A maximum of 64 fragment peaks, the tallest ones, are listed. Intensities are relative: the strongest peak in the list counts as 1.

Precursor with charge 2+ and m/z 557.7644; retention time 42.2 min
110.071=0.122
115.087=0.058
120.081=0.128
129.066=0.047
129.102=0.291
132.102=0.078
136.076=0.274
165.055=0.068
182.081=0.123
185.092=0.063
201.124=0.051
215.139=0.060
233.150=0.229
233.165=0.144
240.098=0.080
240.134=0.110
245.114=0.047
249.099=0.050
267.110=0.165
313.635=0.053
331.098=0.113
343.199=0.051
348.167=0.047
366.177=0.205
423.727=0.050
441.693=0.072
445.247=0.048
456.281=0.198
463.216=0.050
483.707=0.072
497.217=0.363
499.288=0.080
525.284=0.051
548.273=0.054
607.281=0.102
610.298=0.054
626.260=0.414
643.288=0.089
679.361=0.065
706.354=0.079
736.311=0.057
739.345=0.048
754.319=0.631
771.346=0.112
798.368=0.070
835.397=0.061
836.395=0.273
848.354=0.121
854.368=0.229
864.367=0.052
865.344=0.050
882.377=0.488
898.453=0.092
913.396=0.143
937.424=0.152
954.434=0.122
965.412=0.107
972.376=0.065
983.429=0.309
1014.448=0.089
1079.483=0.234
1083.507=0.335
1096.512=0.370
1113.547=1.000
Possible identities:
#1 HEVMEQQTI: fair
#2 HEVMEQQTL: speculative
The I/L forms fit the peaks equally well.
Matched peaks (top candidate): y1 at 132.102 | y2 at 233.150 | b2 at 267.110 | b3 at 366.177 | b4 at 497.217 | b5 at 626.260 | b5²⁺ at 313.635 | b6 at 754.319 | b7 at 882.377 | b7²⁺ at 441.693 | b8 at 983.429 | y2-H2O at 215.139 | y3-H2O at 343.199 | b2-H2O at 249.099 | b3-H2O at 348.167 | b6-H2O at 736.311 | b7-H2O at 864.367 | b7-NH3 at 865.344 | b8-H2O at 965.412 | b8-NH3²⁺ at 483.707 | imm(H) at 110.071

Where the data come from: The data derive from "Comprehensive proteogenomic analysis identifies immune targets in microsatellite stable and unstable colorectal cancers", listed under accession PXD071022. This one is from Homo sapiens. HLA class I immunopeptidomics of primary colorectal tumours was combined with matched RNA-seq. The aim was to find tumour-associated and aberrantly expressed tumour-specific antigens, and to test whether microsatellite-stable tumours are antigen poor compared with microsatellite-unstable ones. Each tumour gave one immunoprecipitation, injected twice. Sample conditions: material: primary tumor tissue (colon); clinical group: colorectal adenocarcinoma; extract: HLA class I peptides (W6/32 immunoprecipitation). No enzymatic digestion preceded the measurement of these peptides. These spectra were measured on Orbitrap Ascend.